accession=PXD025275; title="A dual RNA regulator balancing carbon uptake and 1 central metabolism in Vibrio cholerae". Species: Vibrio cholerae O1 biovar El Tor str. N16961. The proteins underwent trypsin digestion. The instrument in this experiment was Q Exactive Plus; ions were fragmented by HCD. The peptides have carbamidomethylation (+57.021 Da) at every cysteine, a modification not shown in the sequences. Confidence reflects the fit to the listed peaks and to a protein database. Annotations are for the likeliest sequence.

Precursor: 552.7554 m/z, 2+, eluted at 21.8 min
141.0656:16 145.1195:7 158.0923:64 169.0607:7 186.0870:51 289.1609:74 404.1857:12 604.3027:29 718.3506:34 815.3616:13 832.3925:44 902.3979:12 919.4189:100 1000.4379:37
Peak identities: 289.1609: y2; 404.1857: y3; 604.3027: y5; 718.3506: y6; 832.3925: y7; 919.4189: y8; 186.0870: b2; 815.3616: y7-17; 902.3979: y8-17; 169.0607: b2-17; 158.0923: a2
Interpretation: NASNNSLDNR
Conf.: confident
Molecular formula: C41H69N17O19; Error: +0.6 ppm; Explained intensity: 88%; Cleavages seen: 6 of 9; From protein: Outer membrane protein U (ompU, P0C6Q6); Residues: 98-107; Protein's organism: Vibrio cholerae